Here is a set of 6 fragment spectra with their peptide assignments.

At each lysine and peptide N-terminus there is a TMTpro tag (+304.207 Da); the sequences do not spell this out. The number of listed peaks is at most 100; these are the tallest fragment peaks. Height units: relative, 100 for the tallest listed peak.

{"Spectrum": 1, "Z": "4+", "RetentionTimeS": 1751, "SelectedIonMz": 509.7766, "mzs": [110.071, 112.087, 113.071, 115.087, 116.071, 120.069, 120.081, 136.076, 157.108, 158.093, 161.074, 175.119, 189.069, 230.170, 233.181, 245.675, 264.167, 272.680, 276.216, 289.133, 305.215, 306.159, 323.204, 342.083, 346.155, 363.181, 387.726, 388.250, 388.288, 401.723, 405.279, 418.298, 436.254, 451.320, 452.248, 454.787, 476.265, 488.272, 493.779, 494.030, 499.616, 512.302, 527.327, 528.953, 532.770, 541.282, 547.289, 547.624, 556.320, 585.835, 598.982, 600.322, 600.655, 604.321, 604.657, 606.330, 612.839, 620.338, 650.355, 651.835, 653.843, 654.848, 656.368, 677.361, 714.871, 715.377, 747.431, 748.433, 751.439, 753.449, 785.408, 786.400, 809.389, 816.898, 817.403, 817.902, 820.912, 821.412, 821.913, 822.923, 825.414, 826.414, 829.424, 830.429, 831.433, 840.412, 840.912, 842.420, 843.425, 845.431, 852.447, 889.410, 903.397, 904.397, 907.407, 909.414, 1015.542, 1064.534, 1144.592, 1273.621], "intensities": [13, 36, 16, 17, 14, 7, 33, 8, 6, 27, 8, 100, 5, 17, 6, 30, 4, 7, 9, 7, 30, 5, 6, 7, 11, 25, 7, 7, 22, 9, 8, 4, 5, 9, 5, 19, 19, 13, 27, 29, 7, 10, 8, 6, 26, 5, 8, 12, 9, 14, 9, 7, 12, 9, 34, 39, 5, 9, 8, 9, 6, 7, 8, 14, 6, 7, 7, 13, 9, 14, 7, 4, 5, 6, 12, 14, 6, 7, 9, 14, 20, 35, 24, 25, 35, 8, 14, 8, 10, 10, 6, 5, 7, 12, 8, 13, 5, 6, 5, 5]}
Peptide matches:
* M[Oxidation]REEFDKIGMR (99%)
Modified residues: oxidation on M1 | Formula: C75[13C]14H148N20[15N]4O25S2 | Bonds covered: 10 of 10 | Species: Homo sapiens | Residues the ladder does not order: none
Marked peaks:
* 112.087 = R-17 immonium
* 120.081 = F immonium
* 157.108 = y1-18
* 158.093 = y1-17
* 175.119 = y1
* 289.133 = y2-17
* 305.215 = intact tag
* 306.159 = y2
* 346.155 = y3-17
* 363.181 = y3
* 452.248 = b1
* 454.787 = y5^2+
* 476.265 = y4
* 493.779 = precursor-64^4+
* 494.030 = precursor-64^4+ 13C
* 512.302 = y6^2+
* 528.953 = y10^3+
* 585.835 = y7^2+
* 650.355 = y8^2+
* 714.871 = y9^2+
* 715.377 = y9^2+ 13C
* 1064.534 = b6-64

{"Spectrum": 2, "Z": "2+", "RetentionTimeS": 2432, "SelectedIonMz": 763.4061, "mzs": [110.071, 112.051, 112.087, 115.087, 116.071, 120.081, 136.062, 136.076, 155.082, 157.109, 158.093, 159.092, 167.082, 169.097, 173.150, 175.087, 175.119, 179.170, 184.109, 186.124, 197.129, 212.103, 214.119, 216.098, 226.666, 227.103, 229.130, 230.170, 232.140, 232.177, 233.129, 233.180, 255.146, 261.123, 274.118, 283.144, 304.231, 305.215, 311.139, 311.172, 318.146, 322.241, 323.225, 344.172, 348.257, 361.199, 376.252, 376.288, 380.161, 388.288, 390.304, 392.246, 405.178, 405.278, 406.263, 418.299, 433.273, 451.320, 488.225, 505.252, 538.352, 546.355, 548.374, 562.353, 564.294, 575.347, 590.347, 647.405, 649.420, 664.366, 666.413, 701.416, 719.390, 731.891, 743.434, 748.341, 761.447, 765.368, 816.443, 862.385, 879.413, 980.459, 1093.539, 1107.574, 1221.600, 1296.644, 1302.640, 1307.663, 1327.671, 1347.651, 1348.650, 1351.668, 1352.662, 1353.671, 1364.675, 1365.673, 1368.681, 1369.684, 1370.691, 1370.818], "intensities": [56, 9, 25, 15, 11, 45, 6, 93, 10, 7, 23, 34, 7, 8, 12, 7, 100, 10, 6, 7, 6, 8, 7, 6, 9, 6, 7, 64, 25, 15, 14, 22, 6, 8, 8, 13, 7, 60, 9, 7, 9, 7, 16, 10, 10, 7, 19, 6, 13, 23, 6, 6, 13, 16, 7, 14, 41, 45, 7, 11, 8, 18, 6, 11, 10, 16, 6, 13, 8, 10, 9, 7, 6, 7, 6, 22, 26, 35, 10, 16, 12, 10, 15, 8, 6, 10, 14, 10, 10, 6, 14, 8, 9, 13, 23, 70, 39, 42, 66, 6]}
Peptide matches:
* QLTNPYGSWR (99%)
Modified residues: only the fixed ones | Formula: C63[13C]7H105N17[15N]2O19 | Bonds covered: 7 of 9 | Species: Homo sapiens | Residues the ladder does not order: P5-Y6, G7-S8
Marked peaks:
* 112.087 = R-17 immonium
* 136.076 = Y immonium
* 157.109 = y1-18
* 158.093 = y1-17
* 159.092 = W immonium
* 175.119 = y1
* 305.215 = intact tag
* 318.146 = int(PYG)
* 344.172 = y2-17
* 361.199 = y2
* 405.178 = int(PYGS)
* 405.278 = a1
* 433.273 = b1
* 488.225 = y4-17
* 505.252 = y4
* 546.355 = b2
* 647.405 = b3
* 743.434 = b4-18
* 748.341 = y6-17
* 761.447 = b4
* 765.368 = y6
* 862.385 = y7-17
* 879.413 = y7
* 980.459 = y8
* 1093.539 = y9

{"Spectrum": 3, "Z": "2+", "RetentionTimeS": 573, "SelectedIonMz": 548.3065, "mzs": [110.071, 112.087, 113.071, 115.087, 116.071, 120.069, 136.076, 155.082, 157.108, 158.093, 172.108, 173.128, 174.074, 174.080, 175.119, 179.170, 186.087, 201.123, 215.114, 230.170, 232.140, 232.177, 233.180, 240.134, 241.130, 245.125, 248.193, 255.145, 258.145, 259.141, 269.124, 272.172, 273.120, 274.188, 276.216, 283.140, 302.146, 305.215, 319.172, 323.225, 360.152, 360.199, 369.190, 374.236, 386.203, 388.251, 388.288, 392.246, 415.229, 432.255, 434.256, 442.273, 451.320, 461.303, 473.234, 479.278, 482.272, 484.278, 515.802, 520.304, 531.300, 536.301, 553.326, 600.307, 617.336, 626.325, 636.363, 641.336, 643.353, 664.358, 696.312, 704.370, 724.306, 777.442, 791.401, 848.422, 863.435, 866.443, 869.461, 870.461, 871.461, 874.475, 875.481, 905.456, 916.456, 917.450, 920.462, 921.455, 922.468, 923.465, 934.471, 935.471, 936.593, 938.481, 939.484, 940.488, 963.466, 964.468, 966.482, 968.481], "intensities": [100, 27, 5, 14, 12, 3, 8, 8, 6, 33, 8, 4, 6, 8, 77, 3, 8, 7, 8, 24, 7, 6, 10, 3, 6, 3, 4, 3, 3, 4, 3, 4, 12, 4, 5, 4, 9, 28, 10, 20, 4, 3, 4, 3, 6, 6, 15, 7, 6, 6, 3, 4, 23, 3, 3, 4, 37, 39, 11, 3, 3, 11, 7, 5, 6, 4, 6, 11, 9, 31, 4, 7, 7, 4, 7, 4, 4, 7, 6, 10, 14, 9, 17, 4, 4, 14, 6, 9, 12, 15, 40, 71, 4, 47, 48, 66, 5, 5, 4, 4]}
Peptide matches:
* SSGQLSGR (99%)
Modified residues: only the fixed ones | Formula: C38[13C]7H79N13[15N]2O16 | Bonds covered: 7 of 7 | Species: Homo sapiens | Residues the ladder does not order: none
Marked peaks:
* 112.087 = R-17 immonium
* 157.108 = y1-18
* 158.093 = y1-17
* 175.119 = y1
* 215.114 = y2-17
* 232.140 = y2
* 302.146 = y3-17
* 305.215 = intact tag
* 319.172 = y3
* 392.246 = b1
* 415.229 = y4-17
* 432.255 = y4
* 479.278 = b2
* 536.301 = b3
* 600.307 = y6-17
* 617.336 = y6
* 636.363 = a4
* 664.358 = b4
* 704.370 = y7
* 777.442 = b5

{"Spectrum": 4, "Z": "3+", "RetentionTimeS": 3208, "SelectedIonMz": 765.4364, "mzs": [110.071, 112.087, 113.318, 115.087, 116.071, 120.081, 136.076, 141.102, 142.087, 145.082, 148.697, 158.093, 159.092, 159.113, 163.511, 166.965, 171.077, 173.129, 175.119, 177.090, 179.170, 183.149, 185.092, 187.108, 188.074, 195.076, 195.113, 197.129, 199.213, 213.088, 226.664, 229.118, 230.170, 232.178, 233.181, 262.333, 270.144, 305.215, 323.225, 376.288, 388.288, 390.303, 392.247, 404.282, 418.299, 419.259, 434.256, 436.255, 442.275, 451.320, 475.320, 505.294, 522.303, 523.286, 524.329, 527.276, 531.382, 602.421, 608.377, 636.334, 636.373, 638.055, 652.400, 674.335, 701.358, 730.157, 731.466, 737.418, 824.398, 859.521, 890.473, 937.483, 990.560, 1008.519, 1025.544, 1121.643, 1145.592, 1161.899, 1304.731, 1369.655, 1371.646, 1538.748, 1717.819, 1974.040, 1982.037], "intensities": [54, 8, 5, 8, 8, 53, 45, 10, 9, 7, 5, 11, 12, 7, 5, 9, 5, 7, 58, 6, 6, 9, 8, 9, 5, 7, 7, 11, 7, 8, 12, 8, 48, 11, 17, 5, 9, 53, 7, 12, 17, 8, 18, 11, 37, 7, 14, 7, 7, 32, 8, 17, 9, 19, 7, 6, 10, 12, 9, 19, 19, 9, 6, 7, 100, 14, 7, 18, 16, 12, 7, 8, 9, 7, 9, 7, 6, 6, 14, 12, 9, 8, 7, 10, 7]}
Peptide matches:
* LLAEAGMPSPEWTKR (99%)
Modified residues: only the fixed ones | Formula: C91[13C]14H170N22[15N]4O28S | Bonds covered: 7 of 14 | Species: Homo sapiens | Residues the ladder does not order: A5-G6, P8-K14
Marked peaks:
* 112.087 = R-17 immonium
* 158.093 = y1-17
* 159.092 = W immonium
* 175.119 = y1
* 305.215 = intact tag
* 390.303 = a1
* 418.299 = b1
* 531.382 = b2
* 602.421 = b3
* 731.466 = b4
* 859.521 = b6
* 990.560 = b7
* 1304.731 = y8

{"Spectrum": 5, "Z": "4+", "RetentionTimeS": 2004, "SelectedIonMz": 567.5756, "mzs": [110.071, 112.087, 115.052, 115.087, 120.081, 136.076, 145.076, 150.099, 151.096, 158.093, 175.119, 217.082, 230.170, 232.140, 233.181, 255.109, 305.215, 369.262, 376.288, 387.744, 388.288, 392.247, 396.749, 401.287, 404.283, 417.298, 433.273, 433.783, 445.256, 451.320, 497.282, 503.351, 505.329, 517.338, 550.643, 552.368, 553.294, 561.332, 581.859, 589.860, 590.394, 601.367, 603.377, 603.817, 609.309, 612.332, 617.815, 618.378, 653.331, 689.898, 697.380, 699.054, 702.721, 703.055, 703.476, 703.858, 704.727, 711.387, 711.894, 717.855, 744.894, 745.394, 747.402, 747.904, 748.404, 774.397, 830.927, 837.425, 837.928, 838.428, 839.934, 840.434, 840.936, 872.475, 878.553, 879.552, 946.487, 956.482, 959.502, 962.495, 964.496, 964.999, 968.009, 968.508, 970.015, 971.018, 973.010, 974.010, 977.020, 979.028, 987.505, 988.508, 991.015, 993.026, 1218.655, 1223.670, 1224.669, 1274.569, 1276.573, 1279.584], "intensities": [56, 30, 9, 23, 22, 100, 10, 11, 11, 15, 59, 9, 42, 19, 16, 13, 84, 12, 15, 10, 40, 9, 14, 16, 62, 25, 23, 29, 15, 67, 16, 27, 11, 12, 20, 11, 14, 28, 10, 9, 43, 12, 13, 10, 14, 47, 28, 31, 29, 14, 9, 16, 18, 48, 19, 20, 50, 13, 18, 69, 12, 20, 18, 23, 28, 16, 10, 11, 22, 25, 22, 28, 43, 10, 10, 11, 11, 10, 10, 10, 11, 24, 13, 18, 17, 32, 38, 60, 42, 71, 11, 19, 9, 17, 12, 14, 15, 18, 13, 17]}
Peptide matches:
* VVDRDSEEAEIIRK (99%)
Modified residues: only the fixed ones | Formula: C85[13C]14H169N23[15N]4O32 | Bonds covered: 11 of 13 | Species: Homo sapiens | Residues the ladder does not order: S6-E7, I12-R13
Marked peaks:
* 112.087 = R-17 immonium
* 305.215 = intact tag
* 376.288 = a1
* 387.744 = b4^2+
* 404.283 = b1
* 417.298 = y4^2+
* 445.256 = b5^2+
* 451.320 = y1
* 503.351 = b2
* 517.338 = y6^2+
* 550.643 = y11^3+
* 553.294 = b7^2+
* 581.859 = y7^2+
* 617.815 = b8^2+
* 618.378 = b3
* 653.331 = b9^2+
* 689.898 = y9^2+
* 703.476 = y3-17
* 717.855 = b10^2+
* 747.402 = y10^2+
* 747.904 = y10^2+ 13C
* 748.404 = y10^2+ 13C2
* 774.397 = b11^2+
* 872.475 = b5-17

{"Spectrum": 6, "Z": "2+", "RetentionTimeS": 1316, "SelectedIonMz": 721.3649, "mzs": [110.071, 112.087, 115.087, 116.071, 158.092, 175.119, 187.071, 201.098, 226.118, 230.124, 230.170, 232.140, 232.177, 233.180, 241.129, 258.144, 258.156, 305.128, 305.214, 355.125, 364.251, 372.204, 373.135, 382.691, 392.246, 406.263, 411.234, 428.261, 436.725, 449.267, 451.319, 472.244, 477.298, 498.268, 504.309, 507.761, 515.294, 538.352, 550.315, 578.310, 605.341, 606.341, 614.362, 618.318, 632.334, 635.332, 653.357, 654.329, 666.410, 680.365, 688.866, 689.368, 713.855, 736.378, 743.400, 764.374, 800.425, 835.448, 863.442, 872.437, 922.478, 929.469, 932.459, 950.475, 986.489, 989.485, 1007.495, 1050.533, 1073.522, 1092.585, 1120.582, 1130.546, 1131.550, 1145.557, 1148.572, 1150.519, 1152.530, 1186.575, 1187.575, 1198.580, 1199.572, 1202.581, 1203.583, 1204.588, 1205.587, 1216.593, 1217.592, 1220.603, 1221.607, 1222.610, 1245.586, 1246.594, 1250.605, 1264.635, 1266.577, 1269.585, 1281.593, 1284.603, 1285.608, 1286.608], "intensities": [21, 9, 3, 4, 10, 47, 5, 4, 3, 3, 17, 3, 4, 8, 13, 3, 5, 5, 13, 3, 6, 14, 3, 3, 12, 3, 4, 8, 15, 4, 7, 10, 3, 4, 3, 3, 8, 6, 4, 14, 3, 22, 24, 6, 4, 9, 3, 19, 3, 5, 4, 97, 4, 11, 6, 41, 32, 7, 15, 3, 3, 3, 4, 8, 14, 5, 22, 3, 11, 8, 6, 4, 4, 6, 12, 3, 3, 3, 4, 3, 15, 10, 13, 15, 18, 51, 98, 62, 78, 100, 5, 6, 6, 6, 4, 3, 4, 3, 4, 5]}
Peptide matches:
* SGEGEVSGLM[Oxidation]R (99%)
Modified residues: oxidation on M10 | Formula: C52[13C]7H101N15[15N]2O22S | Bonds covered: 10 of 10 | Species: Homo sapiens | Residues the ladder does not order: none
Marked peaks:
* 112.087 = R-17 immonium
* 158.092 = y1-17
* 175.119 = y1
* 258.156 = y2-64
* 305.128 = y2-17
* 305.214 = intact tag
* 364.251 = a1
* 392.246 = b1
* 428.261 = y4-64
* 449.267 = b2
* 515.294 = y5-64
* 550.315 = a3
* 578.310 = b3
* 614.362 = y6-64
* 635.332 = b4
* 689.368 = precursor-64^2+
* 736.378 = a5
* 743.400 = y7-64
* 764.374 = b5
* 800.425 = y8-64
* 835.448 = a6
* 863.442 = b6
* 922.478 = a7
* 929.469 = y9-64
* 932.459 = b7-18
* 950.475 = b7
* 986.489 = y10-64
* 989.485 = b8-18
* 1007.495 = b8
* 1092.585 = a9
* 1120.582 = b9

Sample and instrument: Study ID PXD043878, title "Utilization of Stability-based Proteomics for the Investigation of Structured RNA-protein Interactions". In terms of species, the sample is from Homo sapiens. The sample: strain: LNCaP; material: nuclear lysate. The peptides result from digestion with trypsin. The instrument in this experiment was Orbitrap Exploris 480; ions were fragmented by HCD.